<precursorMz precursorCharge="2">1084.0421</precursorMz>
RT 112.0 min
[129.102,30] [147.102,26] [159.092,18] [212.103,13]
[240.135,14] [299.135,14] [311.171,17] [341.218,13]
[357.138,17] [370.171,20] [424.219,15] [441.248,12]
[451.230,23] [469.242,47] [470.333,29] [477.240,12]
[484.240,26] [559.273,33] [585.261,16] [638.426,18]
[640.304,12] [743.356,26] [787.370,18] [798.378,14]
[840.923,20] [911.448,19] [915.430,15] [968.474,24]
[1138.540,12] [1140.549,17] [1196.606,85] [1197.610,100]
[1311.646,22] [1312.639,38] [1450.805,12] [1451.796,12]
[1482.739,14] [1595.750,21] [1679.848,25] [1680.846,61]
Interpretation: VGTAGTPTGIDPALQ[+0.9840]FYQSSR
Estimated probability: 40%
Runners-up: other, 60%
Precursor neutral mass: 2166.070 Da
Peak annotations: y10+ at 1197.61; y15+ at 1680.85; b6-H2O+ at 469.24; y11+ at 1312.64; a2+ at 129.10; y15++ at 840.92; y17-NH3++ at 911.45; y6+ at 787.37; b4-H2O+ at 311.17; y13+ at 1482.74; b3-H2O+ at 240.14; y4+ at 477.24; y5+ at 640.30

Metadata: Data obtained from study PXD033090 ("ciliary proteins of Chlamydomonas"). The origin of the sample is Chlamydomonas reinhardtii. Conditions of this sample: strain: 21gr (CC-1690, mt+); genotype: wild type; material: cilia. The protease here was trypsin. Data were collected with HCD fragmentation on Q Exactive HF.